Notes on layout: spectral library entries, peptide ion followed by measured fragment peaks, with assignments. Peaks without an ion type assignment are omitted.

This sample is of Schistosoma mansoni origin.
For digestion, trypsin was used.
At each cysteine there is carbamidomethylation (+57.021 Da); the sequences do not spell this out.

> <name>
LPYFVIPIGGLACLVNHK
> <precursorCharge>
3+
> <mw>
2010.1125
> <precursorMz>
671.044
m/z,Int. %,Ion
147.112,48,y1
183.148,78,a2
211.143,39,b2
228.134,30,int. IGG
242.150,20,int. GLA
398.215,35,y3
408.189,69,int. PYF
479.268,22,y4-18
497.282,24,y4
507.257,77,int. PYFV
733.427,100,b6
770.394,38,y6
841.433,69,y7
1068.562,62,y10
1278.694,29,y12
//
Match confidence: firm

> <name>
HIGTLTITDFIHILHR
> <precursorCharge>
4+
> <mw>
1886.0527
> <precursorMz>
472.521
m/z,Int. %,Ion
158.092,6,y1-17
175.119,39,y1
223.155,35,a2
251.149,41,b2
290.161,5,b3-18
295.151,5,y2-17
312.180,10,y2
364.149,12,int. TDF
364.233,5,int. IHI
391.207,22,b4-18
409.218,22,b4
425.259,30,y3
494.308,5,a5
504.293,6,b5-18
522.305,18,b5
538.343,36,y4
605.340,18,b6-18
623.347,11,b6
675.403,100,y5
788.483,17,y6
935.560,19,y7
1050.593,15,y8
1151.615,30,y9
//
Match confidence: firm

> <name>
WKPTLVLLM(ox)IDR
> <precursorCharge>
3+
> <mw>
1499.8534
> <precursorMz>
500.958
m/z,Int. %,Ion
158.092,11,b2^2
175.119,93,y1
273.119,18,y2-17
290.145,15,y2
298.154,25,b2-17
403.230,38,y3
486.267,86,y4-64
550.262,55,y4
599.350,100,y5-64
609.340,12,b5-17
626.366,14,b5
663.346,35,y5
712.434,72,y6-64
725.436,14,b6
776.434,19,y6
811.502,14,y7-64
//
Match confidence: firm

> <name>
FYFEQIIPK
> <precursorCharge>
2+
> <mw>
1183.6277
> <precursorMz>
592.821
m/z,Int. %,Ion
84.045,7,imm. E-18
84.081,10,imm. K-17
86.097,43,imm. L/I
101.071,11,imm. Q
120.081,100,imm. F
129.102,15,y1-18
130.086,5,y1-17
136.075,80,imm. Y
147.112,11,y1
227.154,7,y4-17^2
244.165,41,y2
283.144,54,a2
311.138,11,b2
353.181,5,int. EQI-18
357.250,6,y3
371.191,8,int. EQI
405.175,41,int. FEQ
518.259,15,int. FEQI
568.239,3,int. YFEQ
727.440,3,y6
874.503,4,y7
//
Match confidence: firm

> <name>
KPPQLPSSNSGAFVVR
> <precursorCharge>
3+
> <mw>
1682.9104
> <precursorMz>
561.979
m/z,Int. %,Ion
120.081,81,imm. F
175.119,100,y1
274.187,16,y2
323.170,14,int. PPQ
373.255,24,y3
436.255,31,int. PPQL
520.324,53,y4
564.356,20,b5
591.365,20,y5
648.386,65,y6
735.414,34,y7
849.455,13,y8
//
Match confidence: firm